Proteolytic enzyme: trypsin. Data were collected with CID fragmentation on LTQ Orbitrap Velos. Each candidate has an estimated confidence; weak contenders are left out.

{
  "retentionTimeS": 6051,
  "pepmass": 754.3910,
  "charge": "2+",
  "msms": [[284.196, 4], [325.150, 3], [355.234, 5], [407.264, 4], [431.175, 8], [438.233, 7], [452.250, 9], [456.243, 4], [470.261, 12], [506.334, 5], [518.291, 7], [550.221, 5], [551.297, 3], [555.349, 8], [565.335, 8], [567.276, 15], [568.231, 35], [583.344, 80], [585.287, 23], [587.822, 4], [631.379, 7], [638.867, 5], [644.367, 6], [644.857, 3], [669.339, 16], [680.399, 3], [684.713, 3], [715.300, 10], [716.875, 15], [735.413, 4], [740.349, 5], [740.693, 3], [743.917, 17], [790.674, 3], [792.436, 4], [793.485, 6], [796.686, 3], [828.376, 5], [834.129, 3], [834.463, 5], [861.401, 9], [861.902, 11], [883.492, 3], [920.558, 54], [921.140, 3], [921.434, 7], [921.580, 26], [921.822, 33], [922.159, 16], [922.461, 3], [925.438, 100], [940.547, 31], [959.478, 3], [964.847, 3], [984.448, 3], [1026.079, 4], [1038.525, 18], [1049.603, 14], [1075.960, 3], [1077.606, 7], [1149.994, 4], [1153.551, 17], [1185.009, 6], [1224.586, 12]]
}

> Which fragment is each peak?
b3 (284.196); b4 (355.234); y4 (431.175); b5-H2O (452.250); b5 (470.261); y5-H2O (550.221); a6 (555.349); b6-H2O (565.335); y5 (568.231); b6 (583.344); y12++ (669.339); b7 (680.399); y6 (715.300); b13++ (716.875); b8 (793.485); y8 (925.438); b9 (940.547); y9 (1038.525); b10 (1077.606); y10 (1153.551); y11 (1224.586)

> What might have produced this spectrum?
GLLADLPLFHPQ[Deamidated]EG, probability 0.95

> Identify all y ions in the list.
y4, y5, y6, y8, y9, y10, y11 and y12.

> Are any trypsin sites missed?
It has none.

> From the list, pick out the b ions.
b3, b4, b5, b6, b7, b8, b9, b10 and b13.

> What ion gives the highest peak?
Ion y8 is the peak at m/z 925.438: the last 8 residues (PLFHPQEG), charge 1+.